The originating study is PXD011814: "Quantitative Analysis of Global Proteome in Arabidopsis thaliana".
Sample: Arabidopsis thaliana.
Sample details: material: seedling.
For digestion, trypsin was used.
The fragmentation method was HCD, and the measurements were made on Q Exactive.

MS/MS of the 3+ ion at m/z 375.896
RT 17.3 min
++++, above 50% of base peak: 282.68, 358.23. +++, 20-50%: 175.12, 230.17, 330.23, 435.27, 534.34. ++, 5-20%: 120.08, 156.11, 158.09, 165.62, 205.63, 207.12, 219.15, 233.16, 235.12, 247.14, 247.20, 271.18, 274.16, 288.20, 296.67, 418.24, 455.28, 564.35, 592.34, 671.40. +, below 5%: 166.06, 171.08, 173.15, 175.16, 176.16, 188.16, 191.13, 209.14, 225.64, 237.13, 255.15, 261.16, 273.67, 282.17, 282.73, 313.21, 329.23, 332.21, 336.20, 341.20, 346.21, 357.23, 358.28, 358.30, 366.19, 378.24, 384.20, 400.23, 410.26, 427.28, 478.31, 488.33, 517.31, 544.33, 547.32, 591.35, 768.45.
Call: (tmt)-QPHVFLR
Estimated confidence: confident
Modified residues: a TMT 6/10/11-plex tag on the N-terminus | Formula: C50[13C]4H85N14[15N]O11 | Monoisotopic mass: 1124.6658 Da | Matched intensity: 72% | Residues the ladder does not order: none
Peaks accounted for:
ion	m/z
imm F	120.08
y1-NH3	158.09
y1	175.12
int PH-CO	207.12
int HV-CO	209.14
int VF-CO	219.15
whole tag	230.17
int FL-CO	233.16
int PH	235.12
int HV	237.13
int VF	247.14
int FL	261.16
y2-NH3	271.18
y2	288.20
b3^2+	296.67
a1	330.23
y5^2+	336.20
b4^2+	346.21
b1	358.23
int HVF	384.20
y3-NH3	418.24
a2	427.28
y3	435.27
b2	455.28
y4-NH3	517.31
y4	534.34
a3	564.35
b3	592.34
y5	671.40
y6	768.45